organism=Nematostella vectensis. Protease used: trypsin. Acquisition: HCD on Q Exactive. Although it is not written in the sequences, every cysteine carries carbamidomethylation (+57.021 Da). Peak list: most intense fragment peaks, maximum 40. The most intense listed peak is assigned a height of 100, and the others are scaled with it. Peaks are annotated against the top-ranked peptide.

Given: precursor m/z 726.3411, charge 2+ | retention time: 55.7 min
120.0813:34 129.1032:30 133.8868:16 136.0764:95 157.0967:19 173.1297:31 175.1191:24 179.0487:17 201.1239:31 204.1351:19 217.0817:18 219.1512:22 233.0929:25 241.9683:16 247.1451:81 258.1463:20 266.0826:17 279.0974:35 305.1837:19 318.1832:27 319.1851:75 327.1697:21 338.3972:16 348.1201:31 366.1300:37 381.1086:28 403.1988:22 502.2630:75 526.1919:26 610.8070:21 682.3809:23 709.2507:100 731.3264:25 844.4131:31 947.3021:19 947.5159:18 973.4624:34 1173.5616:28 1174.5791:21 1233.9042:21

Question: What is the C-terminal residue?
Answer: Residue: lysine (K).

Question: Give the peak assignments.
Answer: [(502.26, "y5"), (731.33, "y7"), (844.41, "y8"), (973.46, "y9"), (1173.56, "y11"), (279.10, "b2"), (366.13, "b3"), (129.10, "y1-18"), (348.12, "b3-18"), (136.08, "immonium Y")]

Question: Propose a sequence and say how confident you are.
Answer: YDSLEINDGPNSK (prob. 99%)

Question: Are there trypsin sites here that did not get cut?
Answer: No missed cleavages.